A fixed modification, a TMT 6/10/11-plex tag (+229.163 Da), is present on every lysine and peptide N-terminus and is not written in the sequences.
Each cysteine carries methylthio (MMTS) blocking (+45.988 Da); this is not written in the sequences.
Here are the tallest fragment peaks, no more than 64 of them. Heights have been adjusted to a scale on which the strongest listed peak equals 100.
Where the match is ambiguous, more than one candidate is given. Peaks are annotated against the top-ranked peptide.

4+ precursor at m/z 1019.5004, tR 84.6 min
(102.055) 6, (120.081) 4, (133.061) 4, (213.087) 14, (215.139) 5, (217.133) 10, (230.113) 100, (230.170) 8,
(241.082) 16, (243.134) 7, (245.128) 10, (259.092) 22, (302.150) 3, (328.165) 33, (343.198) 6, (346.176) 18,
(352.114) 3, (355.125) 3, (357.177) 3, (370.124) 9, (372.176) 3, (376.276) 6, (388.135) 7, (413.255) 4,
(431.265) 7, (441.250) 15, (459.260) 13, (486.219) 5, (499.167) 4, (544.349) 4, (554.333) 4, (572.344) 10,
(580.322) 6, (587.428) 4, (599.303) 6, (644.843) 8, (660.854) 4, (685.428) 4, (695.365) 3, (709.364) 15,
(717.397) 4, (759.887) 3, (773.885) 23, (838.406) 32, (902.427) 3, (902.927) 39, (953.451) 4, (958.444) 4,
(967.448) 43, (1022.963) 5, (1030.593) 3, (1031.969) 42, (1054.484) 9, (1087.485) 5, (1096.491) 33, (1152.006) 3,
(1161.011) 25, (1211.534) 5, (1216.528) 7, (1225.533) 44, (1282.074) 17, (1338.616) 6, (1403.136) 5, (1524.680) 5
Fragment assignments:
- y1, 133.061
- y2, 230.113
- y3, 343.198
- b1, 587.428
- b5, 1030.593
- b6++, 580.322
- b7++, 644.843
- b8++, 709.364
- b9++, 773.885
- b10++, 838.406
- b11++, 902.927
- b12++, 967.448
- b13++, 1031.969
- b14++, 1096.491
- b15++, 1161.011
- b16++, 1225.533
- b17++, 1282.074
- b18++, 1338.616
- b19++, 1403.136
- b21++, 1524.680
- y2-NH3, 213.087
- b12-H2O++, 958.444
- b13-H2O++, 1022.963
- b14-H2O++, 1087.485
- b15-H2O++, 1152.006
- b16-H2O++, 1216.528
- internal TI, 215.139
- internal PF-CO, 217.133
- internal EE-H2O, 241.082
- internal EI, 243.134
- internal PF, 245.128
- internal EE, 259.092
- internal PFT-H2O, 328.165
- internal PFT, 346.176
- internal ENL, 357.177
- internal EEE-H2O, 370.124
- internal EEI, 372.176
- internal EEE, 388.135
- internal LPFT, 459.260
- internal LEEN, 486.219
- internal PFTII, 572.344
- immonium E, 102.055
- immonium F, 120.081
- intact tag, 230.170
First choice: KQGEEEEEEEEEEEEEILEENLLPFTIIPN (confidence 0.99)
Chemical formula: C171[13C]8H278N36[15N]2O69; Calculated mass: 4073.9622 Da; Precursor error: +2.5 ppm; Intensity explained: 88%; Bonds covered: 20 of 29; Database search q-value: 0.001; From protein: Histidine-rich calcium-binding protein (Hrc, Q9WVE4); Species: Mus musculus; Specificity: one end was not made by the enzyme

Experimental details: The sample was taken from Mus musculus. The sample: strain: C57BL/6J; material: quadriceps muscle; extract: TiO2 phosphopeptide enrichment (acetyl-lysine flow-through); sex: male; mixed groups: young, aged, aged + Corylin, pooled reference. The digesting enzyme was trypsin. Instrument = Orbitrap Fusion Lumos.